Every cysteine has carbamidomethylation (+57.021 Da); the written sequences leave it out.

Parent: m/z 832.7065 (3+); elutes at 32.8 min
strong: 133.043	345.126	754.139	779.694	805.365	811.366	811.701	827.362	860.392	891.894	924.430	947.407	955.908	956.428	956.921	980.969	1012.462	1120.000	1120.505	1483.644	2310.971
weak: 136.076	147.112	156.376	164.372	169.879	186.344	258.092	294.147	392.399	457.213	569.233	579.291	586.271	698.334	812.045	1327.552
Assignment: CPSQLQPAPREEETGTEEYM(ox)K
Estimated probability: 0.90
PTMs: oxidation on M20 | Calculated mass: 2495.0945 Da | Mass error: +1.3 ppm | Share of listed intensity explained: 43% | Backbone bonds with an ion: 9 of 20 | Residues whose order the peaks leave open: C1-P2, A8-E18
Matched peaks: {"147.112": "y1", "294.147": "y2", "457.213": "y3", "891.894": "y15^2+", "955.908": "y16^2+", "1012.462": "y17^2+", "1120.000": "y19^2+", "258.092": "b2", "345.126": "b3", "586.271": "b5", "811.366": "b7", "569.233": "b5-17", "947.407": "b17-17^2+", "133.043": "a1", "136.076": "immonium Y"}

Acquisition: The sample under study is from Homo sapiens. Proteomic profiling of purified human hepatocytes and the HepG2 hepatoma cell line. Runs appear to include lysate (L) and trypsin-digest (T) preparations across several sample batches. Experimental condition: method: Q Exactive, LC-MS/MS. The digest was prepared with trypsin. Precursors were fragmented using HCD.